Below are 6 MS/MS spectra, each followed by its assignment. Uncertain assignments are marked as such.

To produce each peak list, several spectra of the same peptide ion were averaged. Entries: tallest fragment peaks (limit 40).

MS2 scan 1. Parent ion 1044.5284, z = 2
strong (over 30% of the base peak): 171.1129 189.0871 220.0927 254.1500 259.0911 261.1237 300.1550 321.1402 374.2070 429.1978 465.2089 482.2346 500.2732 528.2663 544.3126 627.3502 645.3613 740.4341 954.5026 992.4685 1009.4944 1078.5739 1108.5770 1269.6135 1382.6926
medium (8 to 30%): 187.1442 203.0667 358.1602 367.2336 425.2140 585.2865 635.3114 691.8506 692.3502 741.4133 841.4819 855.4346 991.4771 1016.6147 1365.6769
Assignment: GIEEVGPNN(+0.98)VPYIVATITSN (45%); else GIEEVGPN(+0.98)NVPYIVATITSN (35%); else GIEEVGPNNVPYIVATITSN(+0.98) (5%)
Ion assignments for the leading candidate: 220.0927 -> y2, 321.1402 -> y3, 1078.5739 -> y10, 171.1129 -> b2, 300.1550 -> b3, 429.1978 -> b4, 528.2663 -> b5, 585.2865 -> b6, 203.0667 -> y2-NH3, 992.4685 -> b10-H2O, 1365.6769 -> b13-H2O, 500.2732 -> a5, 254.1500 -> int(VGP), 358.1602 -> int(EEV), 374.2070 -> int(PYI), 544.3126 -> int(PYIVA), 645.3613 -> int(PYIVAT)

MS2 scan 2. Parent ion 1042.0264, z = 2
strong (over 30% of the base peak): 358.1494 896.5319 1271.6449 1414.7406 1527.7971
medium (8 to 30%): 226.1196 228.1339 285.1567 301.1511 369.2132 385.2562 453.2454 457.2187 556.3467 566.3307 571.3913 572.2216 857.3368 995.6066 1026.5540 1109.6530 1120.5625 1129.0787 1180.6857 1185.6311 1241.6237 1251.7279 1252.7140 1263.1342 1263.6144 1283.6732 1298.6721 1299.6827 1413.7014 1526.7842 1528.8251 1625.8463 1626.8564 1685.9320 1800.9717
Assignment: GN(+0.98)WVVIDGGSAPENDIVAIR (85%); else other (15%)
PTMs: deamidation on N2; Formula: C91H143N25O31; Bonds covered: 7 of 19
Ion assignments: 571.3913 -> y5, 1026.5540 -> y9, 1241.6237 -> y12, 1298.6721 -> y13, 1413.7014 -> y14, 1526.7842 -> y15, 1625.8463 -> y16, 1299.6827 -> y13 isotope, 1527.7971 -> y15 isotope, 1528.8251 -> y15 2nd isotope, 1626.8564 -> y16 isotope

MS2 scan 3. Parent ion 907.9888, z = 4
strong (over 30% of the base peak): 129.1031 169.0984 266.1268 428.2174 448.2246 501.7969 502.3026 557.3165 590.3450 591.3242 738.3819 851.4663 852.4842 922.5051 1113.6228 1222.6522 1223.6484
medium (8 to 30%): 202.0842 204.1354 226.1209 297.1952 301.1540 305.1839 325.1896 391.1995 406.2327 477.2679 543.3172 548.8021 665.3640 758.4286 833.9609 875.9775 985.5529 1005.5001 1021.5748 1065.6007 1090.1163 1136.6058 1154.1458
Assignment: HQKPVPALN(+0.98)QPGGIVEKEAAIQVSN(+0.98)VAIFNATTGK (98%)
PTMs: deamidation on N9 and deamidation on N25; Formula: C161H262N44O51; Bonds covered: 16 of 34
Ion assignments: 204.1354 -> y2, 305.1839 -> y3, 406.2327 -> y4, 477.2679 -> y5, 738.3819 -> y7, 851.4663 -> y8, 922.5051 -> y9, 1021.5748 -> y10, 1136.6058 -> y11, 1223.6484 -> y12, 266.1268 -> b2, 590.3450 -> b5, 758.4286 -> b7, 833.9609 -> b16++, 1090.1163 -> b21++, 1154.1458 -> b22++, 129.1031 -> y1-H2O, 548.8021 -> b10-H2O++, 169.0984 -> int(PA), 226.1209 -> int(QP), 325.1896 -> int(PGGI), 428.2174 -> int(ALN(+0.98)Q)

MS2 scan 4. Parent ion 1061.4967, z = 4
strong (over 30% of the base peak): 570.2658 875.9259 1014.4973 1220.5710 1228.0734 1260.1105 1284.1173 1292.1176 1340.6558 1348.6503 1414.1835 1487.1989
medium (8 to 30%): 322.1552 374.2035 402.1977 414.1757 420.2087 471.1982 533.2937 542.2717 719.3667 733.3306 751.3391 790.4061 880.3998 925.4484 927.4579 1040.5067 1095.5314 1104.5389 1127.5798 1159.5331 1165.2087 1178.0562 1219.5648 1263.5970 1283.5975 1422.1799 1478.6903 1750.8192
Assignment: GVSGTWYFGANMEFIGATM(+15.99)QQTVHAEQSAISHAWLSGEK (70%); else GVSGTWYFGANM(+15.99)EFIGATMQQTVHAEQSAISHAWLSGEK (20%)
Ion assignments for the leading candidate: 420.2087 -> y4, 533.2937 -> y5, 719.3667 -> y6, 790.4061 -> y7, 927.4579 -> y8, 1014.4973 -> y9, 1127.5798 -> y10, 1750.8192 -> y16, 875.9259 -> y16++, 925.4484 -> y17++, 1228.0734 -> y22++, 1263.5970 -> y23++, 1292.1176 -> y24++, 1348.6503 -> y25++, 1422.1799 -> y26++, 402.1977 -> b5, 751.3391 -> b7, 1095.5314 -> y20-NH3++, 1219.5648 -> y22-NH3++, 1260.1105 -> y24-CH4SO++, 1283.5975 -> y24-NH3++, 570.2658 -> b6-H2O, 733.3306 -> b7-H2O, 880.3998 -> b8-H2O, 374.2035 -> a5

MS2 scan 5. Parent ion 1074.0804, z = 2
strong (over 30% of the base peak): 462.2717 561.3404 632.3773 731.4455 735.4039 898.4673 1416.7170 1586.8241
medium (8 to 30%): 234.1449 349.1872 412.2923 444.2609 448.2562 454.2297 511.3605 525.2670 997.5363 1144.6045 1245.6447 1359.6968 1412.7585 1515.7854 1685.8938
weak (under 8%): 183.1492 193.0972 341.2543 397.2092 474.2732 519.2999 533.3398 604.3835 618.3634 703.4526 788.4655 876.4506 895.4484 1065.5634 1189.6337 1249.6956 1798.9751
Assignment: GYKLVAVGNTFVYPIAGYSK (99%)
PTMs: none; Formula: C103H155N23O27; Bonds covered: 15 of 19
Ion assignments: 234.1449 -> y2, 397.2092 -> y3, 454.2297 -> y4, 525.2670 -> y5, 735.4039 -> y7, 898.4673 -> y8, 997.5363 -> y9, 1144.6045 -> y10, 1245.6447 -> y11, 1359.6968 -> y12, 1416.7170 -> y13, 1515.7854 -> y14, 1586.8241 -> y15, 1685.8938 -> y16, 1798.9751 -> y17, 349.1872 -> b3, 462.2717 -> b4, 561.3404 -> b5, 632.3773 -> b6, 731.4455 -> b7, 788.4655 -> b8, 1249.6956 -> b12, 1412.7585 -> b13, 444.2609 -> b4-H2O, 193.0972 -> a2, 533.3398 -> a5, 604.3835 -> a6, 703.4526 -> a7, 1065.5634 -> prec-NH3++, 341.2543 -> int(KLV), 412.2923 -> int(KLVA)

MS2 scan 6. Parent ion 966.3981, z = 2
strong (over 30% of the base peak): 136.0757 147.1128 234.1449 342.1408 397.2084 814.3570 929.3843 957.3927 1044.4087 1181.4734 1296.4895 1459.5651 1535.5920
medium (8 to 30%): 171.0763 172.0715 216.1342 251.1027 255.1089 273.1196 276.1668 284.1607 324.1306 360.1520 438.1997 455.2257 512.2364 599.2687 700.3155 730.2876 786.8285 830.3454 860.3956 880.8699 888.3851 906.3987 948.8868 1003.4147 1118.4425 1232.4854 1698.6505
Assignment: GNTSLYDHN(+0.98)DNTSDYSK (99%)
PTMs: deamidation on N9; Formula: C79H114N22O35; Bonds covered: 15 of 16
Ion assignments: 147.1128 -> y1, 234.1449 -> y2, 397.2084 -> y3, 512.2364 -> y4, 599.2687 -> y5, 700.3155 -> y6, 814.3570 -> y7, 929.3843 -> y8, 1044.4087 -> y9, 1181.4734 -> y10, 1296.4895 -> y11, 1459.5651 -> y12, 730.2876 -> y12++, 786.8285 -> y13++, 830.3454 -> y14++, 880.8699 -> y15++, 172.0715 -> b2, 273.1196 -> b3, 360.1520 -> b4, 888.3851 -> b8, 1003.4147 -> b9, 1118.4425 -> b10, 1232.4854 -> b11, 1535.5920 -> b14, 1698.6505 -> b15, 216.1342 -> y2-H2O, 255.1089 -> b3-H2O, 342.1408 -> b4-H2O, 455.2257 -> b5-H2O, 860.3956 -> a8, 957.3927 -> prec-H2O++, 251.1027 -> int(YS), 136.0757 -> imm Y

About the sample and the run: Sample origin: Escherichia coli. Fragmentation mode: HCD.